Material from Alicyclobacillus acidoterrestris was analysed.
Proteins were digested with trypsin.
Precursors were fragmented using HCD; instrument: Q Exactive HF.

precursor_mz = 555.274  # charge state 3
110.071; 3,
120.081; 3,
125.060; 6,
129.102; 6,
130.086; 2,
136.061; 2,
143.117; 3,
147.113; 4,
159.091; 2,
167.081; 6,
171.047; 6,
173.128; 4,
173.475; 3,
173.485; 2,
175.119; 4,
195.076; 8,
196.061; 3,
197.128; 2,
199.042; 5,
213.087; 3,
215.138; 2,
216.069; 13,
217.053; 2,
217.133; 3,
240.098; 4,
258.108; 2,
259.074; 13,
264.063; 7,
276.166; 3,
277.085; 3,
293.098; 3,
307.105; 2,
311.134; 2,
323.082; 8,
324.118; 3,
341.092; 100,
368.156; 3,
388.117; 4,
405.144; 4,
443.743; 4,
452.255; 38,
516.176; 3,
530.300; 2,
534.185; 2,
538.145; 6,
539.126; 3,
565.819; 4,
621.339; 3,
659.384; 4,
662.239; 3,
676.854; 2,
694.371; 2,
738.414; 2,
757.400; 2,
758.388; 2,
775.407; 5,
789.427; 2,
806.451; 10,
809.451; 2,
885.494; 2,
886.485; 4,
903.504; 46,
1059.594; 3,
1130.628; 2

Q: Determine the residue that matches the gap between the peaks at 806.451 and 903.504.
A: The step is 97.053; proline (P) has residue mass 97.053 and matches it.

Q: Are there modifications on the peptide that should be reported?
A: Yep: oxidation on M2.

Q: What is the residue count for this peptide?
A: It has 14 residues.

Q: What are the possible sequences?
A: EM[+15.9949]EQAGVPFERLNK
Assignment confidence: confident
Other candidates: none

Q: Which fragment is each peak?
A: y1 (147.113), y5 (659.384), y6 (806.451), y7 (903.504), y7^2+ (452.255), y9 (1059.594), y9^2+ (530.300), y10 (1130.628), y10^2+ (565.819), y12^2+ (694.371), b2 (277.085), b4 (534.185), b6 (662.239), y1-H2O (129.102), y1-NH3 (130.086), y6-NH3 (789.427), y7-H2O (885.494), y7-NH3 (886.485), y7-NH3^2+ (443.743), y11-NH3^2+ (621.339), b2-CH4SO (213.087), b2-H2O (259.074), b3-H2O (388.117), b4-H2O (516.176), M[+15.9949]EQ internal (405.144), PFERLN internal (757.400), imm(F) (120.081)

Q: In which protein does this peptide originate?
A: MBL fold metallo-hydrolase (K1I37_03415, T0CRV2), residues 52 to 65.

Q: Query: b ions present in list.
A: b2, b4 and b6.

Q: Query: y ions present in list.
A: y1, y5, y6, y7, y9, y10 and y12.